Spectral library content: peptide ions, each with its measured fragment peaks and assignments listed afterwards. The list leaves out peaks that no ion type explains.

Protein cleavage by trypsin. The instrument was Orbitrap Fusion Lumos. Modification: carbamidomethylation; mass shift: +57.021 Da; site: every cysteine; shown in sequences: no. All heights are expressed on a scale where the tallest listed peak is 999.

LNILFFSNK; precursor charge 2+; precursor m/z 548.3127
228.134, 999 <b2>
642.326, 606 <y5>
755.411, 484 <y6>
120.081, 457 <imm. F>
495.258, 325 <y4>
868.493, 312 <y7>
129.102, 292 <y1-H2O>
348.189, 273 <y3>
261.158, 237 <y2>
200.139, 193 <a2>
341.219, 191 <b3>
211.108, 188 <b2-NH3>
982.540, 154 <y8>
147.112, 137 <y1>
227.175, 100 <IL internal>
199.180, 99 <IL-CO internal>
207.113, 78 <FS-CO internal>
331.161, 59 <y3-NH3>
244.130, 53 <y2-NH3>
374.245, 52 <ILF internal>
313.152, 52 <y5-NH3^2>
235.108, 44 <FS internal>
477.245, 44 <y4-H2O>
Conf.: almost certain, 99%

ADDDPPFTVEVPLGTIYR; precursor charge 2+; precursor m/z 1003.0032
819.472, 999 <y7>
1047.580, 669 <y9>
1491.819, 601 <y13>
1247.699, 592 <y11>
1146.649, 456 <y10>
794.940, 449 <y14^2>
918.540, 356 <y8>
175.119, 235 <y1>
1394.773, 178 <y12>
342.182, 156 <PPF internal>
671.337, 144 <PPFTVE internal>
859.347, 129 <b8>
201.123, 116 <TV internal>
187.071, 113 <b2>
245.129, 110 <PF internal>
443.226, 108 <PPFT internal>
786.427, 101 <y14-NH3^2>
185.092, 94 <DP-CO internal>
217.133, 90 <PF-CO internal>
758.307, 88 <b7>
514.175, 82 <b5>
213.086, 79 <DP internal>
254.149, 77 <LGT-H2O internal>
609.336, 77 <y5>
158.092, 76 <y1-NH3>
183.149, 75 <PL-CO internal>
417.126, 66 <b4>
346.174, 66 <PFT internal>
399.113, 64 <b4-H2O>
328.166, 63 <PFT-H2O internal>
1186.534, 59 <b11>
211.142, 59 <PL internal>
272.161, 56 <LGT internal>
Conf.: almost certain, 99%